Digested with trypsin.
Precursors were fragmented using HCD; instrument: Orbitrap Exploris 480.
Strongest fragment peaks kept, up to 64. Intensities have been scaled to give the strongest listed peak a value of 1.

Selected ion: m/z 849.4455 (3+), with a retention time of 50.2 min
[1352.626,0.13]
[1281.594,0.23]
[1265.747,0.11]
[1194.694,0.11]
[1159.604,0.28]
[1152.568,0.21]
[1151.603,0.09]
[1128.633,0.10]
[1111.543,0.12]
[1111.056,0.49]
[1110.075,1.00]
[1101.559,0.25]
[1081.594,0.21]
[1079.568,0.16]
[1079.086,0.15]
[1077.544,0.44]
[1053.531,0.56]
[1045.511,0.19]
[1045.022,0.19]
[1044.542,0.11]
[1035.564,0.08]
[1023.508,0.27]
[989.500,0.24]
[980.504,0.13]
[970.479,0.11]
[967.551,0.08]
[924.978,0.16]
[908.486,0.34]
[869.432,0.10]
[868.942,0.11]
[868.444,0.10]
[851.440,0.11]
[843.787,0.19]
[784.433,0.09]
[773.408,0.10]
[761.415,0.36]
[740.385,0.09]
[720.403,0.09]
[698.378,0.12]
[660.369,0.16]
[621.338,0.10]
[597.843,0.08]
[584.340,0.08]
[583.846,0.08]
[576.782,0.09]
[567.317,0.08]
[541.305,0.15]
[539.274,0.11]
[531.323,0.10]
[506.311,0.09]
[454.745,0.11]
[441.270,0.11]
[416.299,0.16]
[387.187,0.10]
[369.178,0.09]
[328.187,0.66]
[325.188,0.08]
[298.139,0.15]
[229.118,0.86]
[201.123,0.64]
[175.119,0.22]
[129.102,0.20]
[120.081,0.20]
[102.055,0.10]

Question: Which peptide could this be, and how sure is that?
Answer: DLVLQELRNLAEEDFTEDLKR
Match probability: 99%

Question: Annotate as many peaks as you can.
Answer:
mz,ion
175.119,y1
416.299,y3
531.323,y4
660.369,y5
761.415,y6
908.486,y7
454.745,y7(2+)
1023.508,y8
1152.568,y9
576.782,y9(2+)
1281.594,y10
1352.626,y11
868.444,y14(2+)
924.978,y15(2+)
989.500,y16(2+)
1053.531,y17(2+)
1110.075,y18(2+)
740.385,y18(3+)
1159.604,y19(2+)
773.408,y19(3+)
229.118,b2
328.187,b3
441.270,b4
698.378,b6
967.551,b8
1081.594,b9
541.305,b9(2+)
1194.694,b10
597.843,b10(2+)
980.504,y16-18(2+)
1044.542,y17-18(2+)
1045.022,y17-17(2+)
1101.559,y18-17(2+)
201.123,a2
102.055,imm(E)
120.081,imm(F)
868.942,y14(2+) isotope
Another precursor seems to contribute: ESVALPLNLEMGNTPEMVDFALR [z=3] - b4 387.187, y4 506.311, y5 621.338, y6 720.403, y7 851.440, y9 1077.544